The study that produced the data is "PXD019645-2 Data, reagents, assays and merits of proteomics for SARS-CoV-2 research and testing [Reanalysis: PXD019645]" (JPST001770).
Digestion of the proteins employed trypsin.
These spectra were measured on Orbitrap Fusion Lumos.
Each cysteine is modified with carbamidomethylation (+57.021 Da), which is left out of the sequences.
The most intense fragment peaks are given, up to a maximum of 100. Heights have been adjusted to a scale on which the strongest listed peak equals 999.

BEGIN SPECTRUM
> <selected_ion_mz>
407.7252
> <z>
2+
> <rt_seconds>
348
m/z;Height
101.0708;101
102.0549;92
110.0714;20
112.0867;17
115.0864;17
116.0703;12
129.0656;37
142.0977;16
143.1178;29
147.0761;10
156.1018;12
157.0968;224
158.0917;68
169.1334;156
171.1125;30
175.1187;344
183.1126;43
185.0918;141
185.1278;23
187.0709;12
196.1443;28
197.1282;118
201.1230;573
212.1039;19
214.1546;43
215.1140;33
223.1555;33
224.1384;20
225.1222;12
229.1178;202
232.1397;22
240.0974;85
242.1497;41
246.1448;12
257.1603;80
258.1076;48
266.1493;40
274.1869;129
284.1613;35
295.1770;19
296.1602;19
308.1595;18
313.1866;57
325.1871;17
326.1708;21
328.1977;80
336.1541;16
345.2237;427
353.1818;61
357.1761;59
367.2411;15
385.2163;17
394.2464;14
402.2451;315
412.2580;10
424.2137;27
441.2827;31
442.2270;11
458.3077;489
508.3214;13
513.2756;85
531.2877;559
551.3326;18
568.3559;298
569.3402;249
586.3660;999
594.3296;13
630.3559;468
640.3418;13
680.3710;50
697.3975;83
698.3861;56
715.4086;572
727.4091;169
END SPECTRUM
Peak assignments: 102.0549 is Imm-E, 112.0867 is Imm-R-NH3, 157.0968 is a2, 158.0917 is y1-NH3, 175.1187 is y1, 185.0918 is b2, 215.1140 is y2-NH3, 232.1397 is y2, 266.1493 is y5²⁺, 284.1613 is b3, 308.1595 is PVE-H2O internal, 326.1708 is PVE internal, 328.1977 is y3-NH3, 345.2237 is y3, 357.1761 is EGLG internal, 385.2163 is y4-NH3, 402.2451 is y4, 513.2756 is y5-H2O, 531.2877 is y5, 630.3559 is y6, 727.4091 is y7
Match: SPVEGLGR (firm, 99%)
Theoretical neutral mass: 813.4345 Da; Mass error: +1.7 ppm; Explained intensity: 39%; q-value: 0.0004; Observed mass: 813.436 Da; Order not fixed by the main ion series: none